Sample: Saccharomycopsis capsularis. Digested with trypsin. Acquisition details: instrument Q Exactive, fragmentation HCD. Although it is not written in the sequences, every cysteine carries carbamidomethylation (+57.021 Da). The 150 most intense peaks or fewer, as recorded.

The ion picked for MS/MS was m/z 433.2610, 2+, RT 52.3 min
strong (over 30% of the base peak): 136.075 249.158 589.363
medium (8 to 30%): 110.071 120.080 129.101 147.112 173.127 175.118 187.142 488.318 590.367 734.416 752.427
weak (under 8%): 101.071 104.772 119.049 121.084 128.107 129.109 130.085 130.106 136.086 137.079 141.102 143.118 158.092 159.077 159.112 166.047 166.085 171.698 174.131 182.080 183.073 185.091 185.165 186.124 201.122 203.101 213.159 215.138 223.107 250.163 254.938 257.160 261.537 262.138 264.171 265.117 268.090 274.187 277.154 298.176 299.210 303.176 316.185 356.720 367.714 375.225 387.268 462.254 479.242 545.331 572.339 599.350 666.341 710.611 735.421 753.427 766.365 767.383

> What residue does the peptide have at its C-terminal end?
Arginine [R].

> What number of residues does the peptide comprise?
A total of 7 residues.

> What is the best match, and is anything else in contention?
LYTTLVR
Probability correct: 99%

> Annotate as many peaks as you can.
136.075 is imm Y, 589.363 is y5, 249.158 is a2, 175.118 is y1, 590.367 is y5+i, 752.427 is y6, 488.318 is y4, 187.142 is int(TL-28), 734.416 is y6-18, 257.160 is y2-17, 137.079 is imm Y+i, 387.268 is y3, 298.176 is int(TTL-18), 185.165 is int(LV-28), 277.154 is b2, 158.092 is y1-17, 250.163 is a2+i, 215.138 is int(TL), 185.091 is int(TT-18), 274.187 is y2, 735.421 is y6-18+i, 265.117 is int(YT), 213.159 is int(LV), 367.714 is y6-18^2, 753.427 is y6+i, 316.185 is int(TTL), 203.101 is int(TT), 479.242 is b4, 572.339 is y5-17

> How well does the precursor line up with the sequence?
The m/z calculates to 433.2607, so the error is +0.6 ppm.

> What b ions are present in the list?
b2 and b4.

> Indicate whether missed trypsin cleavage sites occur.
Zero.

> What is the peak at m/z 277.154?
The m/z 277.154 peak is b2, meaning the first 2 residues (LY), charge 1+.